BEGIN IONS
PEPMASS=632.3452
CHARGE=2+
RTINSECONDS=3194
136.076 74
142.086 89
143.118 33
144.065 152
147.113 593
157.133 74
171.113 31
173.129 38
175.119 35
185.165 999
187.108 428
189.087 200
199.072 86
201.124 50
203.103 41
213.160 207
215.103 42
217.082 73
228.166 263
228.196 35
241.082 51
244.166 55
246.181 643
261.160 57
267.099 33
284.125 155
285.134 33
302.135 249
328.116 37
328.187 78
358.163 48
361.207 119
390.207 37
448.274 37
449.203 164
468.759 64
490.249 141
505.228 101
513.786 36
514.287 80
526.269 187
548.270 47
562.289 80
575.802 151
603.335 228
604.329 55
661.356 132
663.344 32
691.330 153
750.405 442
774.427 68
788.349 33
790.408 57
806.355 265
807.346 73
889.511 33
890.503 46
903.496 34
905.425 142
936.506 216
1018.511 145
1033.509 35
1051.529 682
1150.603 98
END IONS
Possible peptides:
1. LVDK[Carboxymethyl]FLEDVK - 75%
2. none of these - 25%
Precursor neutral mass: 1262.676 Da
Assignments: 147.113 = y1 +K; 246.181 = y2 +V; 361.207 = y3 +D; 490.249 = y4 +E; 603.335 = y5 +L; 750.405 = y6 +F; 936.506 = y7 +K[Carboxymethyl]; 468.759 = y7(2+); 1051.529 = y8 +D; 526.269 = y8(2+); 1150.603 = y9 +V; 575.802 = y9(2+); 213.160 = b2 +LV; 328.187 = b3 +D; 514.287 = b4 +K[Carboxymethyl]; 661.356 = b5 +F; 1018.511 = b8 +LED; 185.165 = a2; 187.108 = int. VD-CO; 215.103 = int. VD; 261.160 = int. FL; 302.135 = int. DK[Carboxymethyl]; 358.163 = int. LED; 449.203 = int. DK[Carboxymethyl]F; 505.228 = int. FLED; 548.270 = int. VDK[Carboxymethyl]F; 562.289 = int. DK[Carboxymethyl]FL

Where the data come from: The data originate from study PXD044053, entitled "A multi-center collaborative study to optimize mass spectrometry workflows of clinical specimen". The biological material was derived from Homo sapiens. The peptides come from proteins digested with trypsin. Fragmentation type: HCD.